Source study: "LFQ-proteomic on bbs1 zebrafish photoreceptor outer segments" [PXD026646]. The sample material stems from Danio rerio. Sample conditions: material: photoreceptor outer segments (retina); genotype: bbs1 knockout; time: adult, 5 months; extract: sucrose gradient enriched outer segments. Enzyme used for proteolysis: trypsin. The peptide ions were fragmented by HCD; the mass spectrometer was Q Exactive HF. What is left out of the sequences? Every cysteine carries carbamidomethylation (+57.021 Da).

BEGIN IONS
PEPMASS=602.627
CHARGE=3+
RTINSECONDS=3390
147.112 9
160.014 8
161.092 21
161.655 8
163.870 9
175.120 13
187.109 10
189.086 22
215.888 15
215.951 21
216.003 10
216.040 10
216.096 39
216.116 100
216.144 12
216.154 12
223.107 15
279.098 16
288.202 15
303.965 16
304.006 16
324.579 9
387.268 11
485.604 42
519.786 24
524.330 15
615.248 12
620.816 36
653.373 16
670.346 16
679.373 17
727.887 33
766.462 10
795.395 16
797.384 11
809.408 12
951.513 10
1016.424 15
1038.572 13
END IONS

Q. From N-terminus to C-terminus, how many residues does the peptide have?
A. 16 amino acid residues.

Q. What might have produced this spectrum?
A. TSYDVSDSGQLEHIVR, 99%

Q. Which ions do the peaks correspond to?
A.
mz,ion
161.092,a2
175.120,y1
189.086,b2
387.268,y3
519.786,y9^2
524.330,y4
620.816,y11^2
653.373,y5
670.346,y12^2
766.462,y6
809.408,y14^2
1038.572,y9

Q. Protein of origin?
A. ATP-dependent 6-phosphofructokinase (pfkpb, A0AB32THG1), residues 809 to 824.

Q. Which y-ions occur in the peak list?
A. y1, y3, y4, y5, y6, y9, y11, y12 and y14.